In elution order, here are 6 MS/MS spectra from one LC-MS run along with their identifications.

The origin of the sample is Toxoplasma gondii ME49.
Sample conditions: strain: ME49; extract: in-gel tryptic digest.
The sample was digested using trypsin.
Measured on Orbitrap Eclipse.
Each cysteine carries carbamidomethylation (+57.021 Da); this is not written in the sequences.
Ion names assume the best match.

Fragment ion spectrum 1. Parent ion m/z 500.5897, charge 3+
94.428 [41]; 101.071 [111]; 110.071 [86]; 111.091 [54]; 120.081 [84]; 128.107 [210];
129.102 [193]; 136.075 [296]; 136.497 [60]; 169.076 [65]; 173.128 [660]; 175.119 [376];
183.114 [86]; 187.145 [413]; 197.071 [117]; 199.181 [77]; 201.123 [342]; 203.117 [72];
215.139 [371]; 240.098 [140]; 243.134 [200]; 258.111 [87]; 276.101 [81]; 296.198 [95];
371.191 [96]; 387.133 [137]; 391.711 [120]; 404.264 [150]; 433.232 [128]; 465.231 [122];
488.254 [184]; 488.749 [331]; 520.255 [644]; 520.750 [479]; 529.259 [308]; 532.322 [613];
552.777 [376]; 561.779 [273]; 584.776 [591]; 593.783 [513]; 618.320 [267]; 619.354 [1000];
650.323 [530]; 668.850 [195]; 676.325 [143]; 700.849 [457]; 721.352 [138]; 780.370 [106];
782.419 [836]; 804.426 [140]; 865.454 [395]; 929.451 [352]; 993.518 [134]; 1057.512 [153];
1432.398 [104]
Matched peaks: imm. Q (101.071), imm. Y (136.075), a2 (173.128), y1 (175.119), b2-H2O (183.114), TL-CO internal (187.145), b2 (201.123), TL internal (215.139), EQ-H2O internal (240.098), LE internal (243.134), EQ internal (258.111), QM[Oxidation] internal (276.101), b3-H2O (296.198), LEQ internal (371.191), y7++ (391.711), y3 (404.264), y8-CH4SO++ (433.232), y8++ (465.231), y9-H2O++ (520.255), y9-NH3++ (520.750), y9++ (529.259), y5 (532.322), y10-CH4SO++ (561.779), y10-H2O++ (584.776), y10++ (593.783), y11-CH4SO++ (618.320), y6 (619.354), y11++ (650.323), y12-CH4SO++ (668.850), y12++ (700.849), y7 (782.419), y8-CH4SO (865.454), y8 (929.451), y9-CH4SO (993.518), y9 (1057.512)
Proposed peptide: VTLEQM[Oxidation]YSGATKR
Assignment confidence: firm, 99%
Other contenders: none
Share of listed intensity explained: 81%; Bond coverage: 10 of 12; Order taken from the database: G9-A10, T11-K12

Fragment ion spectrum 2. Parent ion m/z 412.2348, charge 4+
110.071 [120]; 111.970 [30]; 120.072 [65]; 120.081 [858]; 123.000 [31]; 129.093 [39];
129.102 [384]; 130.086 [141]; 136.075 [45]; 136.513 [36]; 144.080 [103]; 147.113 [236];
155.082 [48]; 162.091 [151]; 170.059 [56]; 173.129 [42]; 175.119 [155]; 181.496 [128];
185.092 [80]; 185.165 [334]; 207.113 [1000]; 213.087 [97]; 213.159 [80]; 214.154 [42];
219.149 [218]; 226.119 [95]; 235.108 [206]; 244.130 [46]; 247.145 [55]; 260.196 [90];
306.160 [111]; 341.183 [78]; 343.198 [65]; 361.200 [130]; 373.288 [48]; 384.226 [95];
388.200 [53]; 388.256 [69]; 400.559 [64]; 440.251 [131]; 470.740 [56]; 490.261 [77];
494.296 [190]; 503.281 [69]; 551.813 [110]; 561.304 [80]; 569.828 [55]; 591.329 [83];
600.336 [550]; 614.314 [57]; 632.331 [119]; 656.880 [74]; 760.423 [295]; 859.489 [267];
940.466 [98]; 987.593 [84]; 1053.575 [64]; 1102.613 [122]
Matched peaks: imm. F (120.081), y1-H2O (129.102), y1-NH3 (130.086), y1 (147.113), PD-CO internal (185.092), VL-CO internal (185.165), a2 (207.113), PD internal (213.087), VL internal (213.159), FV-CO internal (219.149), b2 (235.108), DK internal (244.130), FV internal (247.145), y2 (260.196), PDK internal (341.183), DKV internal (343.198), y3 (388.256), y10+++ (400.559), PDKV internal (440.251), y8++ (494.296), y4 (503.281), y9++ (551.813), y10-H2O++ (591.329), y10++ (600.336), y5-H2O (614.314), y5 (632.331), y11++ (656.880), y6 (760.423), y7 (859.489), y8 (987.593), y9 (1102.613)
Proposed peptide: SFVLPDKVKEDQIK
Assignment confidence: firm, 99%
Other contenders: none
Share of listed intensity explained: 75%; Bond coverage: 12 of 13; Order taken from the database: S1-F2

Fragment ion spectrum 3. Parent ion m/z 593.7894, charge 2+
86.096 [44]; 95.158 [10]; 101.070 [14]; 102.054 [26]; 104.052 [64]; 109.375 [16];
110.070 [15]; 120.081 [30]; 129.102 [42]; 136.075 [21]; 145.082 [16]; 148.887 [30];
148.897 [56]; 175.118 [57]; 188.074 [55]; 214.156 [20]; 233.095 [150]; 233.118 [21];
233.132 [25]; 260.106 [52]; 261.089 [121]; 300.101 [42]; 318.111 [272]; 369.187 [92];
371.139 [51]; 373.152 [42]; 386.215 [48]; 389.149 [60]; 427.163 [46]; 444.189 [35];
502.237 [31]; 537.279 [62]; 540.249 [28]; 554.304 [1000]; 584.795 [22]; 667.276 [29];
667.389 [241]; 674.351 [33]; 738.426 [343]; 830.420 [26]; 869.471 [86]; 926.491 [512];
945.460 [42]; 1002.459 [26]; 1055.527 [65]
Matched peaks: imm. L/I (86.096), imm. E (102.054), imm. M (104.052), y1 (175.118), a2 (233.095), GMA internal (260.106), b2 (261.089), b3-H2O (300.101), b3 (318.111), y3-NH3 (369.187), y3 (386.215), EGMA internal (389.149), y5-NH3 (537.279), y5 (554.304), y6 (667.389), y7 (738.426), y8 (869.471), y9 (926.491), y10 (1055.527)
Proposed peptide: MEGMALPAPNR
Assignment confidence: firm, 99%
Other contenders: none
Share of listed intensity explained: 81%; Bond coverage: 8 of 10; Order taken from the database: P7-A8, P9-N10

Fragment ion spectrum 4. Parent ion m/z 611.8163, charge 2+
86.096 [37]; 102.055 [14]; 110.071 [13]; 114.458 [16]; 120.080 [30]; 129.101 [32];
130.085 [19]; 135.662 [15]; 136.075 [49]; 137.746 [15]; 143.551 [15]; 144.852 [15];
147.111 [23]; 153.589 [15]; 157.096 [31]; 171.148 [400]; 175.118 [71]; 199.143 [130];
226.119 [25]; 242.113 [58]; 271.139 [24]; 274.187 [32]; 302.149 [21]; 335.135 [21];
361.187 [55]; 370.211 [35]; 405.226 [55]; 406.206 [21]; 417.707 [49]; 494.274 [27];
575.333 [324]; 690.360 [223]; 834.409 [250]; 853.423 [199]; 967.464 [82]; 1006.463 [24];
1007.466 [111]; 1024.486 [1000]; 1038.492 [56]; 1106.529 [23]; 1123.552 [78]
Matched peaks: imm. L/I (86.096), VG-CO internal (129.101), imm. Y (136.075), VG internal (157.096), a2 (171.148), y1 (175.118), b2 (199.143), VGN internal (271.139), y2 (274.187), GNY internal (335.135), b4 (370.211), y3 (405.226), y5 (575.333), y6 (690.360), y7 (853.423), y8 (967.464), y9-NH3 (1007.466), y9 (1024.486), y10-NH3 (1106.529), y10 (1123.552)
Proposed peptide: VVGNYDGLMVR
Assignment confidence: firm, 99%
Other contenders: none
Share of listed intensity explained: 79%; Bond coverage: 9 of 10; Order taken from the database: G7-L8

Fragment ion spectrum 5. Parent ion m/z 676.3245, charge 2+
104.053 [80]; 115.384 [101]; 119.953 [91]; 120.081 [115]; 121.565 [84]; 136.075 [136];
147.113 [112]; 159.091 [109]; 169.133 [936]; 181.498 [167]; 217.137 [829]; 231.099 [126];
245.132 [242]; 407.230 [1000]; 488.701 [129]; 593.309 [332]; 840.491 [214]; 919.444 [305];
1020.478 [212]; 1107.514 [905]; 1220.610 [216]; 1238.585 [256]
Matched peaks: imm. M (104.053), imm. Y (136.075), y1 (147.113), imm. W (159.091), a2 (217.137), b2 (245.132), y3 (407.230), y4 (593.309), y6 (919.444), y7 (1020.478), y8 (1107.514)
Proposed peptide: LMSTYYWPYK
Assignment confidence: firm, 99%
Other contenders: none
Share of listed intensity explained: 64%; Bond coverage: 6 of 9; Order taken from the database: L1-M2, P8-Y9

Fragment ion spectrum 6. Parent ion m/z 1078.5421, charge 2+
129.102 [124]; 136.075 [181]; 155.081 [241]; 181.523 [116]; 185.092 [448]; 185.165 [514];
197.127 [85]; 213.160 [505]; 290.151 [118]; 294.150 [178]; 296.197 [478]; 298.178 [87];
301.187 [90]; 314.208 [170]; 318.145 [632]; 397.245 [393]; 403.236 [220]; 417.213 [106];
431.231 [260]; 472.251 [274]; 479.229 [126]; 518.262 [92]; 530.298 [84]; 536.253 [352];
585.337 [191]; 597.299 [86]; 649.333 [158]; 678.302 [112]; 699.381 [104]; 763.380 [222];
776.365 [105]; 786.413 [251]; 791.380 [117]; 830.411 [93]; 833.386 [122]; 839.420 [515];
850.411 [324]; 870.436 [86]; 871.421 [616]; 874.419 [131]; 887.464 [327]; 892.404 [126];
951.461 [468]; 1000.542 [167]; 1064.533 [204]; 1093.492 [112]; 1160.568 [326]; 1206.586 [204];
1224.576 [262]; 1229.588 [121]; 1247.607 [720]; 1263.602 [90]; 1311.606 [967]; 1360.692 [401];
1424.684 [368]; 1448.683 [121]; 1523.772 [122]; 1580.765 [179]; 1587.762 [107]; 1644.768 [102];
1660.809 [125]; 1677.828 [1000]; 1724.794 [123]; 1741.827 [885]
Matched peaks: y1-H2O (129.102), imm. Y (136.075), PG internal (155.081), a2 (185.165), b2 (213.160), y2 (294.150), b3-H2O (296.197), y3-CH4SO (301.187), b3 (314.208), PGY internal (318.145), b4-H2O (397.245), PGYL internal (431.231), y5-CH4SO (472.251), y4 (479.229), PGYLS internal (518.262), y5 (536.253), y6-CH4SO (585.337), y6 (649.333), y7-CH4SO (699.381), y7 (763.380), y8-CH4SO (786.413), y8-NH3 (833.386), y16-CH4SO++ (839.420), y8 (850.411), y16++ (871.421), y9-CH4SO (887.464), y9 (951.461), y10-CH4SO (1000.542), y10 (1064.533), y11-CH4SO (1160.568), y11 (1224.576), y12-CH4SO (1247.607), y12 (1311.606), y13-CH4SO (1360.692), y13 (1424.684), y14 (1587.762), y15 (1644.768), b16-NH3 (1660.809), b16 (1677.828), y16-NH3 (1724.794), y16 (1741.827)
Proposed peptide: VLTTPGYLSCLTSNLGNAM[Oxidation]K
Assignment confidence: firm, 99%
Other contenders: none
Share of listed intensity explained: 82%; Bond coverage: 16 of 19; Order taken from the database: V1-L2, N17-A18, M19-K20